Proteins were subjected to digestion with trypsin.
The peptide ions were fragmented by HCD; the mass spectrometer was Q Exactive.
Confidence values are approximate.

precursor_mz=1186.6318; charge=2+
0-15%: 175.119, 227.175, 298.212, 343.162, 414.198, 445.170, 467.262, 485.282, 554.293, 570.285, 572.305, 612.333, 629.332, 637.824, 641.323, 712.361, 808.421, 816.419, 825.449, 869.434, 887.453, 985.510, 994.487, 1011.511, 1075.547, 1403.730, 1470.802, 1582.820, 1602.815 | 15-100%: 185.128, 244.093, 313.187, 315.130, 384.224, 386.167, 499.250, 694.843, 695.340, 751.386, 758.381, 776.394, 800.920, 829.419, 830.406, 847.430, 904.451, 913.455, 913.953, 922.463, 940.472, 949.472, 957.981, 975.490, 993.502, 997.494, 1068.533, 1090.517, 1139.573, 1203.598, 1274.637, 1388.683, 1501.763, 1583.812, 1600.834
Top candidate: IAQATSGFAGADLANLVNEAALLAA
Probability: 0.99
Modified residues: none | Theoretical neutral mass: 2371.2383 Da | Mass error: +4.5 ppm | Share of listed intensity explained: 51% | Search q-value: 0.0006 | Precursor neutral mass: 2371.249 Da | Specificity: one end was not made by the enzyme
Peak labels: 315.13 [internal NEA], 847.43 [b9], 1600.83 [b17], 776.39 [b8], 386.17 [internal NEAA], 244.09 [internal NE], 1501.76 [b16], 975.49 [b11], 1274.64 [b14], 313.19 [b3], 1090.52 [b12], 1388.68 [b15], 1203.60 [b13], 185.13 [b2], 829.42 [b9-H2O], 904.45 [b10], 758.38 [b8-H2O], 384.22 [b4], 1583.81 [b17-NH3], 830.41 [b9-NH3], 554.29 [b6-H2O], 572.31 [b6], 227.18 [internal LL], 467.26 [b5-H2O], 298.21 [internal ALL], 343.16 [internal VNE], 414.20 [internal DLAN], 1582.82 [b17-H2O]